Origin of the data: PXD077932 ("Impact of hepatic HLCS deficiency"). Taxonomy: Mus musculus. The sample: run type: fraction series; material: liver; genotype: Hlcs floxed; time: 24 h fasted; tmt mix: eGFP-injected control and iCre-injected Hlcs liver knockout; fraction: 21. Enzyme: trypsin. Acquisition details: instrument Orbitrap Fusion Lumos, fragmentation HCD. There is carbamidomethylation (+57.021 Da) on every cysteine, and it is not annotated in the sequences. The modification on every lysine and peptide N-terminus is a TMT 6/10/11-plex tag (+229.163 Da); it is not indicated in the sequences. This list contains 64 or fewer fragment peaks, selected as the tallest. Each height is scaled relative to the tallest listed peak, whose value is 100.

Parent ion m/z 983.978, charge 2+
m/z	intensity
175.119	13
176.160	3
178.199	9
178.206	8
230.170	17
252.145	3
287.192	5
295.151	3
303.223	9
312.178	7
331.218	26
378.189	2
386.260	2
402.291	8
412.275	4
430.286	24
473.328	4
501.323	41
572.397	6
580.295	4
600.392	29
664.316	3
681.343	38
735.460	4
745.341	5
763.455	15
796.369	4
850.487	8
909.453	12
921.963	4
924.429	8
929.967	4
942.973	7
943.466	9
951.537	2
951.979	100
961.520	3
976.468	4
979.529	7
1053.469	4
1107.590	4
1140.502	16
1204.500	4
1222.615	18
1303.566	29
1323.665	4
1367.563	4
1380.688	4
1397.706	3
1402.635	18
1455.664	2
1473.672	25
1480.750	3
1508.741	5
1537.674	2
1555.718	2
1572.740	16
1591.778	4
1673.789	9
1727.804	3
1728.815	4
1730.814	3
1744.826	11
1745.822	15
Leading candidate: TVAVYSEQDTGQM[Oxidation]HR, 99%
Modifications: oxidation on M13 | Monoisotopic mass: 1965.9417 Da | Cleavages seen: 14 of 14 | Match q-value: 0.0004 | Measured neutral mass: 1965.941 Da | Order taken from the database: none
Fragment matches: 175.119 y1 | 312.178 y2 | 745.341 y6 | 1204.500 y10 | 1367.563 y11 | 1537.674 y13 | 331.218 b1 | 430.286 b2 | 501.323 b3 | 600.392 b4 | 763.455 b5 | 850.487 b6 | 979.529 b7 | 1107.590 b8 | 1222.615 b9 | 1323.665 b10 | 1380.688 b11 | 1508.741 b12 | 295.151 y2-NH3 | 580.295 y5-CH4SO | 681.343 y6-CH4SO | 796.369 y7-CH4SO | 924.429 y8-CH4SO | 1053.469 y9-CH4SO | 1140.502 y10-CH4SO | 1303.566 y11-CH4SO | 1402.635 y12-CH4SO | 1473.672 y13-CH4SO | 1572.740 y14-CH4SO | 412.275 b2-H2O | 961.520 b7-H2O | 1591.778 b13-CH4SO | 303.223 a1 | 402.291 a2 | 473.328 a3 | 572.397 a4 | 735.460 a5 | 951.537 a7 | 1480.750 a12 | 951.979 prec-CH4SO 2+ | 230.170 intact tag